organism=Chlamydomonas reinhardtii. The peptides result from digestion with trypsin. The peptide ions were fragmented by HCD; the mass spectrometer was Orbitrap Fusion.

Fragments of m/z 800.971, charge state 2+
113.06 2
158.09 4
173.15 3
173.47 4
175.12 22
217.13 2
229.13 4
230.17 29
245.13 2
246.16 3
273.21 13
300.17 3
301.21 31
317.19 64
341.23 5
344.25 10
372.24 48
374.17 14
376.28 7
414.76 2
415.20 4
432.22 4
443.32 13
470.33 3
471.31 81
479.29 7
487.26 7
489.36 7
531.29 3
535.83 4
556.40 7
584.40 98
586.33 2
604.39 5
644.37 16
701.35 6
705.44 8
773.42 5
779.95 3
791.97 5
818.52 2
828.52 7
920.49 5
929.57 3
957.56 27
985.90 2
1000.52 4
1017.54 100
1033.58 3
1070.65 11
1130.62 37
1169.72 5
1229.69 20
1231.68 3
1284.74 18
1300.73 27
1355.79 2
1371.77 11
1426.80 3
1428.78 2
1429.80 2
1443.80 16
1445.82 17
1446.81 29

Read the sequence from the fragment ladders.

The precursor m/z of 800.971 at charge 2+ translates to a neutral mass of 1599.927 Da.

In the y series, reading runs from the C-terminus and begins at water plus a proton (19.018):
y1 175.12: +156.10 = R
y2 246.16: +71.04 = A
y3 317.19: +71.03 = A
y4 432.22: +115.03 = D
y5 531.29: +99.07 = V
y6 644.37: +113.08 = L/I
y7 773.42: +129.05 = E
y8 920.49: +147.07 = F
y9 1017.54: +97.05 = P
y10 1130.62: +113.08 = L/I
y11 1229.69: +99.07 = V
y12 1300.73: +71.04 = A
Whole peptide (MH+) minus the last y ion: 300.20 = A with the terminal +229.16

b ions: N-terminus first, starting mass one proton (1.007):
b1 301.21: +300.20 = A with the terminal +229.16
b2 372.24: +71.03 = A
b3 471.31: +99.07 = V
b4 584.40: +113.09 = L/I
b6 828.52: +244.12 = a gap (could be F + P, or L/I + M, in either order)
b7 957.56: +129.04 = E
b8 1070.65: +113.09 = L/I
b9 1169.72: +99.07 = V
b10 1284.74: +115.02 = D
b11 1355.79: +71.05 = A
Last b -> MH+ - H2O (whole peptide): 227.13 = a gap (could be A + R, or L/I + N, or Q + V, in either order)

The spectrum matches [+229.1629]-AAVLPFELVDAAR, whose calculated mass is 1599.919 Da. Note that the steps do not separate L from I.

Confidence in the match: confident
Peak labels: y1-NH3 (158.09), y1 (175.12), internal PF-CO (217.13), y2-NH3 (229.13), intact tag (230.17), internal PF (245.13), y2 (246.16), a1 (273.21), y3-NH3 (300.17), b1 (301.21), y3 (317.19), a2 (344.25), b2 (372.24), internal PFE (374.17), y4-NH3 (415.20), y4 (432.22), a3 (443.32), b3 (471.31), internal LPFE (487.26), y5 (531.29), a4 (556.40), b4 (584.40), internal PFELV (586.33), y6 (644.37), internal PFELVD (701.35), y7 (773.42), p-H2O(2+) (791.97), b6 (828.52), y8 (920.49), a7 (929.57), b7 (957.56), y9 (1017.54), b8 (1070.65), y10 (1130.62), b9 (1169.72), y11 (1229.69), b10 (1284.74), y12 (1300.73), b11 (1355.79)